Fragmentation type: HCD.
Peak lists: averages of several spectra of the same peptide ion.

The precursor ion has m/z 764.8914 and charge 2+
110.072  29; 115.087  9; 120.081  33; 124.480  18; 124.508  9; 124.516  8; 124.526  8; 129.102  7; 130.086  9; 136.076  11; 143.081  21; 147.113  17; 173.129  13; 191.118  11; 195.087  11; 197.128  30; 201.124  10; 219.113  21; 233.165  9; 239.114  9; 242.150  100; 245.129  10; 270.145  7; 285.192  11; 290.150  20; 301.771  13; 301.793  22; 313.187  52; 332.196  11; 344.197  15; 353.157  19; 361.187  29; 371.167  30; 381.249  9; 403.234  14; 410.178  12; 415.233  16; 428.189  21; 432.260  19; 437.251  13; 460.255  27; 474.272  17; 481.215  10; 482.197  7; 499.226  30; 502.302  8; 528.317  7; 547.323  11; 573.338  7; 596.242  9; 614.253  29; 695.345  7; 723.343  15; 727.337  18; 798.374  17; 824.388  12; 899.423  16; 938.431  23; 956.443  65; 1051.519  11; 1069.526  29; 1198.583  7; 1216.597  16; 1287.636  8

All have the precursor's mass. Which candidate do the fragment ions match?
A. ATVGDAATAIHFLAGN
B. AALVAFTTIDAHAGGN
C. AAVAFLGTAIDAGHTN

C, which is AAVAFLGTAIDAGHTN. Tally of matched b and y ions: 0 for A, 4 for B and 16 for C.

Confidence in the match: secure, 99%
Ion assignments:
371.167	y3
428.189	y4
499.226	y5
614.253	y6
727.337	y7
798.374	y8
899.423	y9
956.443	y10
1069.526	y11
1216.597	y12
1287.636	y13
143.081	b2
242.150	b3
313.187	b4
460.255	b5
573.338	b6
353.157	y3-18
410.178	y4-18
481.215	y5-18
482.197	y5-17
596.242	y6-18
938.431	y10-18
1051.519	y11-18
1198.583	y12-18
115.087	a2
285.192	a4
432.260	a5
191.118	AF-28 internal
195.087	GH internal
219.113	AF internal
239.114	HT internal
332.196	AFL internal
110.072	imm H
120.081	imm F